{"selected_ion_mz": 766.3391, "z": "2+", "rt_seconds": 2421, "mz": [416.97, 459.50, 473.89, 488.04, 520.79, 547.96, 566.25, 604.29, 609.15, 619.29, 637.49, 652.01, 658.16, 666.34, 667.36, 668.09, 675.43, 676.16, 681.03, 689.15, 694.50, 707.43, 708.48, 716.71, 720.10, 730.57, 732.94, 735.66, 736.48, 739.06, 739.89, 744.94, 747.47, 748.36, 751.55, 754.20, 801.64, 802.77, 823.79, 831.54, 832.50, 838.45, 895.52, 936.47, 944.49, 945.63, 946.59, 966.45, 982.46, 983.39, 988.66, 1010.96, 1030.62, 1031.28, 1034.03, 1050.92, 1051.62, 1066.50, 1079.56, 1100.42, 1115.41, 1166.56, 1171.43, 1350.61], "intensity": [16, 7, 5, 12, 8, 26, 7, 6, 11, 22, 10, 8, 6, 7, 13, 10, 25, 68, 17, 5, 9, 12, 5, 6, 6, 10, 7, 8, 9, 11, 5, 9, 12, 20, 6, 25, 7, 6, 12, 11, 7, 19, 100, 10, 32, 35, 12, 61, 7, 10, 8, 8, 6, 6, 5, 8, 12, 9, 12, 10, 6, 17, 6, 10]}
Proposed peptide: YAMSLAGMC[+57.0215]DASVR
Certainty: near certain, 99%
Elemental formula: C62H102N18O21S3; Calculated mass: 1530.6629 Da; Neutral mass: 1530.664 Da
Matched peaks: y6 (707.43), y7 (838.45), y8 (895.52), y9 (966.45), y10 (1079.56), y11 (1166.56), b5 (566.25), b6 (637.49), b7 (694.50), b10 (1100.42), b11 (1171.43), y13-H2O(2+) (676.16), b6-H2O (619.29), a7 (666.34), y6 13C (708.48)

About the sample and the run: Cells harvested by centrifugation; 100 µg total protein digested per sample; peptides separated into eight fractions, each analysed by LC-MS/MS on LTQ Orbitrap Elite. Recorded for this sample: organism: Thraustochytrium sp; strain: ATCC 26185; material: cells; treatment: NaCl 0 g/L. The protease used was trypsin. Frag. method: CID. Fragments were measured at unit resolution, so match them within 0.5 m/z.